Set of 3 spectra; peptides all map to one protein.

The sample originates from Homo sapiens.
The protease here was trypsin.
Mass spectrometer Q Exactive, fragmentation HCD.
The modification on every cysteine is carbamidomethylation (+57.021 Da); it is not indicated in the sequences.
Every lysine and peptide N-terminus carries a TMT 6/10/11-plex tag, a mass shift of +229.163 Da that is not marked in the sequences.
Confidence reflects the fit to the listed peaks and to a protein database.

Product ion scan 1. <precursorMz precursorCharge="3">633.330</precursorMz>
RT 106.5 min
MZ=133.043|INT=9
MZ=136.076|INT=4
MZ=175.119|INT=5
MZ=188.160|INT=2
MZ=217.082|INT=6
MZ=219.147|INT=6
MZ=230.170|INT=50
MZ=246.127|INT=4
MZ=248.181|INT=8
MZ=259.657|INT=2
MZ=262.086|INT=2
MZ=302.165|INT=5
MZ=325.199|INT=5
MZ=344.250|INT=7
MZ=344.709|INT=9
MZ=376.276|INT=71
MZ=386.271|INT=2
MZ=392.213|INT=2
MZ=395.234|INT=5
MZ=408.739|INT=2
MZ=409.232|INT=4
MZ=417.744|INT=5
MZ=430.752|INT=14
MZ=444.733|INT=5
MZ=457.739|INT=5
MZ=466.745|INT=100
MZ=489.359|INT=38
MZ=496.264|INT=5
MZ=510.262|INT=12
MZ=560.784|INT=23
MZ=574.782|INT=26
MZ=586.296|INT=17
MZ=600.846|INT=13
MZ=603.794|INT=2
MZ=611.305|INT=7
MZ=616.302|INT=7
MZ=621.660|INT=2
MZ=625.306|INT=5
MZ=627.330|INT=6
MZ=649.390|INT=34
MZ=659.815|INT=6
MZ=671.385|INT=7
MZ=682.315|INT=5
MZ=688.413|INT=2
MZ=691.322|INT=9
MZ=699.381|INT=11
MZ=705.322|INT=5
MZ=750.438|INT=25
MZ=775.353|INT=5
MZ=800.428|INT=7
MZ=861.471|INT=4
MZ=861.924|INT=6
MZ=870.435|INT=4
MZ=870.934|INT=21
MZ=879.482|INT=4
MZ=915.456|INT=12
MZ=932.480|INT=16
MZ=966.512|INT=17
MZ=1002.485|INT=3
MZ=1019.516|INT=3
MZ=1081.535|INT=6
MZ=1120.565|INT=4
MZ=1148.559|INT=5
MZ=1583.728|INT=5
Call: RCGLTDSETCLK - 0.90
Labelled peaks:
466.745 → b6²⁺
376.276 → y1
230.170 → whole tag
489.359 → y2
649.390 → y3
574.782 → b8²⁺
750.438 → y4
586.296 → b3-NH3
966.512 → y6
932.480 → b6
510.262 → b7²⁺
915.456 → b6-NH3
699.381 → b4-NH3
133.043 → C(cam) immonium
616.302 → b9-H2O²⁺
800.428 → b5-NH3
627.330 → precursor-H2O³⁺
217.082 → TD internal
1081.535 → y7
625.306 → b9²⁺
457.739 → b6-H2O²⁺
705.322 → b10²⁺
325.199 → y3²⁺
302.165 → b3²⁺
1148.559 → b8
861.471 → y5-H2O
1120.565 → a8
409.232 → b5²⁺
879.482 → y5
1019.516 → b7
1002.485 → b7-NH3
386.271 → b1
262.086 → TC internal

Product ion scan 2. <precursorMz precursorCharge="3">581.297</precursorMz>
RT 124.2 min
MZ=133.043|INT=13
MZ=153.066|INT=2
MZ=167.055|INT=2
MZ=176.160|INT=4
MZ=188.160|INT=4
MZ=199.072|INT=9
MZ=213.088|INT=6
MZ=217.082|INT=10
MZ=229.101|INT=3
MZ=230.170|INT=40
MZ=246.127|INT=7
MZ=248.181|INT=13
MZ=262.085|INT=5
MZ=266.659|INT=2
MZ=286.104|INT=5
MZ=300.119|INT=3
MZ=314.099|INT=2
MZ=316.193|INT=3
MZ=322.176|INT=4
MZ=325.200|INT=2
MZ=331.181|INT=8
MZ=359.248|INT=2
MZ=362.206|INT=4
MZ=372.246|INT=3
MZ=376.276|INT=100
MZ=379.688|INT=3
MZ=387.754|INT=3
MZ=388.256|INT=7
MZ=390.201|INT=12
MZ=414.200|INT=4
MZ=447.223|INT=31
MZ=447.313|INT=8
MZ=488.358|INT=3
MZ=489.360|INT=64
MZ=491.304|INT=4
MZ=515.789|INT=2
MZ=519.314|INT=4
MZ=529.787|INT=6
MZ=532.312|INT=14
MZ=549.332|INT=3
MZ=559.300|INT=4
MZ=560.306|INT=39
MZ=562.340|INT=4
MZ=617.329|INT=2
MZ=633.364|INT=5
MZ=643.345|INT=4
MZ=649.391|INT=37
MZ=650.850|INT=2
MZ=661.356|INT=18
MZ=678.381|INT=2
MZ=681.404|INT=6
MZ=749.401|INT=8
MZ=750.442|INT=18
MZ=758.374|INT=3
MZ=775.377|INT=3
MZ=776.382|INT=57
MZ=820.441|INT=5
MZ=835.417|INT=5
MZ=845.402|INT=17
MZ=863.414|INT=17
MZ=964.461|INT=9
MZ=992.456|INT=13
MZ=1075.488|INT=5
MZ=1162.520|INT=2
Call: CGLTDSETCLK - 0.90
Labelled peaks:
376.276 → y1
489.360 → y2
776.382 → b5
230.170 → whole tag
560.306 → b3
649.391 → y3
447.223 → b2
750.442 → y4
661.356 → b4
863.414 → b6
845.402 → b6-H2O
532.312 → a3
992.456 → b7
133.043 → C(cam) immonium
390.201 → b1
217.082 → TD internal
964.461 → a7
199.072 → TD-H2O internal
1075.488 → b8-H2O
633.364 → a4
835.417 → a6
262.085 → TC internal
643.345 → b4-H2O
362.206 → a1
758.374 → b5-H2O
359.248 → y1-NH3
325.200 → y3²⁺

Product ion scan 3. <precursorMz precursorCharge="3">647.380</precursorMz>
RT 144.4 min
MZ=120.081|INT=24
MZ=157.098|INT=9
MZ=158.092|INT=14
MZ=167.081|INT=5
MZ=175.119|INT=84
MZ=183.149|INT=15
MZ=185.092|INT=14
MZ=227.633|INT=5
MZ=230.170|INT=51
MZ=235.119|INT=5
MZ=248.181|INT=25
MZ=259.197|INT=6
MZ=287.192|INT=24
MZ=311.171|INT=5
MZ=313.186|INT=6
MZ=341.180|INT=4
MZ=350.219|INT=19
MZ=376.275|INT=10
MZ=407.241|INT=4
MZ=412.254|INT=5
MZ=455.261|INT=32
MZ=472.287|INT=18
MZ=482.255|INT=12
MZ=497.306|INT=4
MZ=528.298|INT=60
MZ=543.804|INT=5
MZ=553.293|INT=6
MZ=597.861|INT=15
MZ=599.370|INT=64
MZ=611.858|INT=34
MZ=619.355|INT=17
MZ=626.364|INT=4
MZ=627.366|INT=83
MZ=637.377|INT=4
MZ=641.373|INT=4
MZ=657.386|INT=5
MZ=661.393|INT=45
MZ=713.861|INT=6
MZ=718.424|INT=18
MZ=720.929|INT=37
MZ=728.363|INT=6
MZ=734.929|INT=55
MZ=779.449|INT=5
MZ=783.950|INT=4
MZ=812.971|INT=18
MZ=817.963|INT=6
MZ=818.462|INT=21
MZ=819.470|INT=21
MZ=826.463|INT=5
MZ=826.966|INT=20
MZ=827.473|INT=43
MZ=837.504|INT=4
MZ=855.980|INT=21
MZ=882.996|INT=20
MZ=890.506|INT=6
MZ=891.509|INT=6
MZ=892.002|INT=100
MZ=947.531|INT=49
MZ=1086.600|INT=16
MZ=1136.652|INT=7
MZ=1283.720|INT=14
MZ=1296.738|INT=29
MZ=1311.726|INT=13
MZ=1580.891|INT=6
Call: GPSGVPLRGATVFPSLR - 0.99
Labelled peaks:
175.119 → y1
627.366 → b5
599.370 → a5
528.298 → b4
734.929 → b13²⁺
230.170 → whole tag
947.531 → y9
661.393 → b12²⁺
827.473 → y16²⁺
611.858 → b11²⁺
455.261 → y4-NH3
1296.738 → y12-NH3
287.192 → b1
120.081 → F immonium
819.470 → y7
818.462 → b15-NH3²⁺
826.966 → b15²⁺
718.424 → y6
472.287 → y4
619.355 → y5
1086.600 → y10-NH3
185.092 → PS internal
158.092 → y1-NH3
157.098 → GV internal
817.963 → b15-H2O²⁺
891.509 → y8 13C
890.506 → y8
259.197 → a1
657.386 → y12²⁺
167.081 → PS-H2O internal
543.804 → y10-NH3²⁺
497.306 → b8²⁺
641.373 → precursor-H2O³⁺
837.504 → b7
341.180 → PSGV internal

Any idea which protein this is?
Mucin-5AC (MUC5AC, P98088).